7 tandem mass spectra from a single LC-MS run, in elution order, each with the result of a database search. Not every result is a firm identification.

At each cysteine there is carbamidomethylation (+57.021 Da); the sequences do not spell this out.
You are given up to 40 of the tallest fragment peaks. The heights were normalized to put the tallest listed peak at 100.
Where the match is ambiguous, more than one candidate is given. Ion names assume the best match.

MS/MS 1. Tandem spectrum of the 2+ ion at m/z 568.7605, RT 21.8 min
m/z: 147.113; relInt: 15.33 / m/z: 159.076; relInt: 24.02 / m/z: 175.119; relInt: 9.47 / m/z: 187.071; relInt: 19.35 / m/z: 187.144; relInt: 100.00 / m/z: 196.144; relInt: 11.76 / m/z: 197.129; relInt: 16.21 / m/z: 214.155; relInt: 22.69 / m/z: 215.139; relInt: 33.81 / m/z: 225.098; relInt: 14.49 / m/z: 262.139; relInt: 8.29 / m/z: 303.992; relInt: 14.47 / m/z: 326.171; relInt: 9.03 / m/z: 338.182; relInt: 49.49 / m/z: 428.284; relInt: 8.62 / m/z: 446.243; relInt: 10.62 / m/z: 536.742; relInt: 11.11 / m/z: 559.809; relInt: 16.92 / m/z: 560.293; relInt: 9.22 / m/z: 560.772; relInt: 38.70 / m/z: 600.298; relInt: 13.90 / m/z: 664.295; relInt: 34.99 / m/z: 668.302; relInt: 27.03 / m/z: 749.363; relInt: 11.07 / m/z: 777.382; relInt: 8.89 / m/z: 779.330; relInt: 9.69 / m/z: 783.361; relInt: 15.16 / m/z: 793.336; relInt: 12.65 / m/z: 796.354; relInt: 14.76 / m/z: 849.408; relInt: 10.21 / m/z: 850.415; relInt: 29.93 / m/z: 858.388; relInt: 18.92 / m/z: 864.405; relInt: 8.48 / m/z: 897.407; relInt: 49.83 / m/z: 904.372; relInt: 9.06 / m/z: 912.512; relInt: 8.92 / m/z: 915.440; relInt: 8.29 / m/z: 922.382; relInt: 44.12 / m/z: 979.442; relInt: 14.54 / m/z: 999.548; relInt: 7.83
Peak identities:
mz,ion
187.144,a2
922.382,y8
664.295,y6
215.139,b2
858.388,y8-CH4SO
197.129,b2-H2O
147.113,y1
600.298,y6-CH4SO
793.336,y7
904.372,y8-H2O
326.171,b3-H2O
262.139,y2
Possible sequences:
1) TLEEPM(ox)SADK - very strong, 99%
Molecular formula: C46H77N11O20S
Bond coverage: 5 of 9

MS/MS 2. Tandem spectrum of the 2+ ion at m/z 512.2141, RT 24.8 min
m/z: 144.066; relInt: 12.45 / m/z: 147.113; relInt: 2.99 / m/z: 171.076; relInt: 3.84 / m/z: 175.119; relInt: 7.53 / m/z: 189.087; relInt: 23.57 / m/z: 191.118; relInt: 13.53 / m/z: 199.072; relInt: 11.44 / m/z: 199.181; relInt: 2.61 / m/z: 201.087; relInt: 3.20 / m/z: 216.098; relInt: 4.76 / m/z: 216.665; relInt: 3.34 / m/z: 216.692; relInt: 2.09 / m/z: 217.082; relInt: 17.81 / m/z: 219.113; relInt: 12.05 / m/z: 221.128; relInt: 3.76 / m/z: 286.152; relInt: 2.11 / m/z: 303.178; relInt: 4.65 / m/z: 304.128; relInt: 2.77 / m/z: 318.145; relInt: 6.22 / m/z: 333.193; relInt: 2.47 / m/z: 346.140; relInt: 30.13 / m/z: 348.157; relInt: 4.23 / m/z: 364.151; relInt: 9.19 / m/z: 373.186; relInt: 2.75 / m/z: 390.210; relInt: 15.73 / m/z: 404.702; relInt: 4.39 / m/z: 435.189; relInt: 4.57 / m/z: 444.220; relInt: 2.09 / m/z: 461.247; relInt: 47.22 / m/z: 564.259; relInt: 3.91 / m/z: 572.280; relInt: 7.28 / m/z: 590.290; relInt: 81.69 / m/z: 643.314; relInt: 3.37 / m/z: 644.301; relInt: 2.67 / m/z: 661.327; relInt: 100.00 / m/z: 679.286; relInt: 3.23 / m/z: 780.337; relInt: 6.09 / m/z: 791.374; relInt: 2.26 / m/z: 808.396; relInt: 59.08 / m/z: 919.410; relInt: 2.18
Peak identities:
mz,ion
780.337,y6
216.098,a2
564.259,y4
679.286,y5
147.113,y1
333.193,y2
Possible sequences:
1) NETDACWK - strong, 90%
Molecular formula: C42H62N12O16S
Bond coverage: 5 of 7
Probably mixed in: DTFAEASQR, 2+, precursor 512.74. Ions: y1 175.119, b2 217.082, y2 303.178, b3 364.151, y3 390.210, b4 435.189, y4 461.247, y5 590.290, y6 661.327, y7 808.396

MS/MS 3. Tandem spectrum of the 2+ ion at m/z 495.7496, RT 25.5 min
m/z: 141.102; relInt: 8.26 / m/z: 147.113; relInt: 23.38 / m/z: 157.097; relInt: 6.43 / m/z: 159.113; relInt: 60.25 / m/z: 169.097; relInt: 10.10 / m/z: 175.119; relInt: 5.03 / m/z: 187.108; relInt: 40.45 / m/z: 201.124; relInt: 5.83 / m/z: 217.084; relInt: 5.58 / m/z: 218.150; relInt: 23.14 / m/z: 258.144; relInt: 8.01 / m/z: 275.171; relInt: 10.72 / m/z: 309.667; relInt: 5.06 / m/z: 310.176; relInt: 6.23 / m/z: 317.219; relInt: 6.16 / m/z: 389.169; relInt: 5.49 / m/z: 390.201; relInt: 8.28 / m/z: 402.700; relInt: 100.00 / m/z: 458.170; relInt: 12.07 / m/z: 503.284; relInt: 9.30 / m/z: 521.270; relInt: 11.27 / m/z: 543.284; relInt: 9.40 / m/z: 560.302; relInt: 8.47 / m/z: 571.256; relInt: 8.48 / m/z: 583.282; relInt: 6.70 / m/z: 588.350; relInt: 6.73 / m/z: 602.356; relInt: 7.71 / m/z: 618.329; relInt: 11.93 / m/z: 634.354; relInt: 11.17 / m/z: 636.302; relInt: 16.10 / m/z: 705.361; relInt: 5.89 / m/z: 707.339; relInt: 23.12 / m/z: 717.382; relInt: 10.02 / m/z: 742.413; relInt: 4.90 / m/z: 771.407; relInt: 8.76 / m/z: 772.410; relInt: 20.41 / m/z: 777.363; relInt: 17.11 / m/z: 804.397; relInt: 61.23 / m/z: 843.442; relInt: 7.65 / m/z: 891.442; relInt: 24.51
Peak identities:
mz,ion
402.700,y7++
804.397,y7
159.113,a2
187.108,b2
147.113,y1
707.339,y6
636.302,y5
458.170,internal-PACE
169.097,b2-H2O
571.256,internal-PACEI
201.124,internal-IS
Possible sequences:
1) SVPACEISK - very strong, 99%
Molecular formula: C41H71N11O15S
Bond coverage: 4 of 8

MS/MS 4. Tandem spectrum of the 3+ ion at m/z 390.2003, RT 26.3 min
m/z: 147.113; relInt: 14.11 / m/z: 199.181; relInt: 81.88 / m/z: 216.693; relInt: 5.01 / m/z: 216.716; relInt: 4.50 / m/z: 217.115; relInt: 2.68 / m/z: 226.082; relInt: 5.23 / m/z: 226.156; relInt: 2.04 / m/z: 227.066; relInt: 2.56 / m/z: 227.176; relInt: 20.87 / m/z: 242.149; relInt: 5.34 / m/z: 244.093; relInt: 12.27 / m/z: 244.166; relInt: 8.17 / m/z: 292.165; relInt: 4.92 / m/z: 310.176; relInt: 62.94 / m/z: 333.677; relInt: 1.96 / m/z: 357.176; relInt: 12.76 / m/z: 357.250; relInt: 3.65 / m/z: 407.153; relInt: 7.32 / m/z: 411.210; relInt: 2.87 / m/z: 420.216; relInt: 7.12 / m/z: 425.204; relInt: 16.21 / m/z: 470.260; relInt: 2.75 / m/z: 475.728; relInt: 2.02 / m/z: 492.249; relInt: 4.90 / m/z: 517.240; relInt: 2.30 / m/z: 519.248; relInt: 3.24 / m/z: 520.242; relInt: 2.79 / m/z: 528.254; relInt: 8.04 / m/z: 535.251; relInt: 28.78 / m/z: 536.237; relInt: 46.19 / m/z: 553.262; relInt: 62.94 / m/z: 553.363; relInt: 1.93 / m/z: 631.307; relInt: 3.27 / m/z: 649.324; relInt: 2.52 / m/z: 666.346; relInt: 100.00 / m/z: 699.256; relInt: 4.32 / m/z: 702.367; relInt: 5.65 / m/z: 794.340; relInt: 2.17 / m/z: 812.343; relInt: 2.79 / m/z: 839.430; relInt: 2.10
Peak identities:
mz,ion
147.113,y1
244.166,y2
528.254,y9++
420.216,y7++
702.367,y6
357.250,y3
519.248,y9-H2O++
411.210,y7-H2O++
812.343,b7
794.340,b7-H2O
839.430,y7
226.156,y2-H2O
475.728,y8-H2O++
Possible sequences:
1) LSEHTEDLPK - strong, 90%
Molecular formula: C50H81N13O19
Bond coverage: 6 of 9

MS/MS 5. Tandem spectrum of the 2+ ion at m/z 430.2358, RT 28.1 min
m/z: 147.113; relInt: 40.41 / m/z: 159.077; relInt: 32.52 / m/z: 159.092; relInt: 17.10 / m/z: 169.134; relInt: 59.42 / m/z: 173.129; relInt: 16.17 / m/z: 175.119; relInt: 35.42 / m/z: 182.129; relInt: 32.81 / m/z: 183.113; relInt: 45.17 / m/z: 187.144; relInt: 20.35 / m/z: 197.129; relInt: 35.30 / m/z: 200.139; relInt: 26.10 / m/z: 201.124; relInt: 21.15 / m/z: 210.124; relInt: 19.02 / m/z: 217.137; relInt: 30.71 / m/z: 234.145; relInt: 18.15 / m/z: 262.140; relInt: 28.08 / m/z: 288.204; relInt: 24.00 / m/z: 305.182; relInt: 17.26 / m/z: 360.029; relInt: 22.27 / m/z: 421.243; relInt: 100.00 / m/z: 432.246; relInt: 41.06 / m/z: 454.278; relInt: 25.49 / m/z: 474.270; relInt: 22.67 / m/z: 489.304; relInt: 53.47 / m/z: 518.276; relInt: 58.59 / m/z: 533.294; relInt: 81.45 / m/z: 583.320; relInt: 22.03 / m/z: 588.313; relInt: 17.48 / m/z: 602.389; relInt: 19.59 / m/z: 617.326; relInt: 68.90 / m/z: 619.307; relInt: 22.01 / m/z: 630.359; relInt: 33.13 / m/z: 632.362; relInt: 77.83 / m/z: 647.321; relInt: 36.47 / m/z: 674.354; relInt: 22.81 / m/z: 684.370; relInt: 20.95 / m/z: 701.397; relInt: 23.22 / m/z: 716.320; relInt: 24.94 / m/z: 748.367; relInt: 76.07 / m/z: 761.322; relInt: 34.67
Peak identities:
mz,ion
175.119,y1
630.359,y6
159.077,b2
288.204,y2
701.397,y7
474.270,y4
684.370,y7-NH3
Possible sequences:
1) TGAGVEGLR - strong, 90%
Molecular formula: C35H62N12O13
Bond coverage: 5 of 8

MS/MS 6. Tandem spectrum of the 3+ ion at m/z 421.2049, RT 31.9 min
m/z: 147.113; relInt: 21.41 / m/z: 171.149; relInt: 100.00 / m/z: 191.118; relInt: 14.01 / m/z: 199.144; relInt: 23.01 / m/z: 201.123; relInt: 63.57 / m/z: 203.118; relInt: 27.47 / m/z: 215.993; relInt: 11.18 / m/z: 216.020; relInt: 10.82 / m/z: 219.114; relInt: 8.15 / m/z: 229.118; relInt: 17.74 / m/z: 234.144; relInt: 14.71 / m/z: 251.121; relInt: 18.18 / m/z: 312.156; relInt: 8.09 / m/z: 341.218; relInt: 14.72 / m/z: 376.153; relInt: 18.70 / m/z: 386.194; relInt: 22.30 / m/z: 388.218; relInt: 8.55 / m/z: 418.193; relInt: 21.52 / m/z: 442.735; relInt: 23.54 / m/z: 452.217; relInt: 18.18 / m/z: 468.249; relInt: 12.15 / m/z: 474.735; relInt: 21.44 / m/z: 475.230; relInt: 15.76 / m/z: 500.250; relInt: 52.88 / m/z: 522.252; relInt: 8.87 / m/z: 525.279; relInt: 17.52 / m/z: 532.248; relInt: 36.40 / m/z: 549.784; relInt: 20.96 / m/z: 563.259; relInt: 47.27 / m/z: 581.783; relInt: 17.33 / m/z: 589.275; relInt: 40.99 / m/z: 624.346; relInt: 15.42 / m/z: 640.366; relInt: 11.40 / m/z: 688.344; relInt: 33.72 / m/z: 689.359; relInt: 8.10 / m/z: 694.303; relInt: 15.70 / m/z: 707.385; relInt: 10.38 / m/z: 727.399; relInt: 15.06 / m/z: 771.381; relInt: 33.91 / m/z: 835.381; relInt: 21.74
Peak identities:
mz,ion
147.113,y1
191.118,a2
522.252,y9++
219.114,b2
Possible sequences:
1) AFLMQHDSANK - weak, 60%
Probably mixed in: VVDLM(ox)VHM(ox)ASK, 3+, precursor 421.21. Ions: b2 199.144, y2 234.144, y4 452.217, y5 589.275, y6 688.344, y7 835.381

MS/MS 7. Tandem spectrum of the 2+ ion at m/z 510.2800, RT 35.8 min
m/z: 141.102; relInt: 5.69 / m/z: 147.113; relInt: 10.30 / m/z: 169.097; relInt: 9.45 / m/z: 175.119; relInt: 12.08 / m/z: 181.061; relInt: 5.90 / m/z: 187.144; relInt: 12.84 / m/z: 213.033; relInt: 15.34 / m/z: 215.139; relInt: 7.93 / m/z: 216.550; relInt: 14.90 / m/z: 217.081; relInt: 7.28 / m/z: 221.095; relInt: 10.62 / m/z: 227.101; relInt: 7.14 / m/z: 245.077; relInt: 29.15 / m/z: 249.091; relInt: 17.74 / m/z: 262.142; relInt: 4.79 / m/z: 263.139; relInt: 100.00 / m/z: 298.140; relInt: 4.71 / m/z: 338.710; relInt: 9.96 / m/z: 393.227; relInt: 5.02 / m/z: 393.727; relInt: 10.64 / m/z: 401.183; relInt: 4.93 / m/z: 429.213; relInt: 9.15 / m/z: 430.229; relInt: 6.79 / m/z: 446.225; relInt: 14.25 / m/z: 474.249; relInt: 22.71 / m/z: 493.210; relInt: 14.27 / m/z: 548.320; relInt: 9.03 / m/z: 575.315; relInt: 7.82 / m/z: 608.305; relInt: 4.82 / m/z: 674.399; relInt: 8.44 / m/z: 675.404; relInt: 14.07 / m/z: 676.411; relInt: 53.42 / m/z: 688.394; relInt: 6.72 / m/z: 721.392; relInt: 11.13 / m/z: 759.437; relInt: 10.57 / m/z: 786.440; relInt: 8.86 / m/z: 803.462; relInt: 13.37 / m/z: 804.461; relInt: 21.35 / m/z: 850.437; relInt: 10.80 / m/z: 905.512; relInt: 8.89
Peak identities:
mz,ion
676.411,y5
245.077,b2
147.113,y1
338.710,y5++
217.081,a2
Possible sequences:
1) DEVPYLRK - strong, 90%
Molecular formula: C46H74N12O14
Bond coverage: 3 of 7
Probably mixed in: APEIM(ox)LNSK, 2+, precursor 509.77. Ions: b2 169.097, b3 298.140, y5 608.305, y6 721.392, y7 850.437

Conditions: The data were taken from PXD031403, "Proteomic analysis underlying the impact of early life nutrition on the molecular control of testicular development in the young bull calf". Species sampled: Bos taurus. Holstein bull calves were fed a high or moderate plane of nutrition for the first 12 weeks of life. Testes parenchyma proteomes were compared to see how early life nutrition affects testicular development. Testis tissue homogenized, digested with PreOmics iST kit; label-free DDA on Q Exactive HF-X with M-Class UPLC, C18 column, 85 min gradient. The sample: material: testes parenchyma. Protease: trypsin. The spectra were recorded with HCD fragmentation.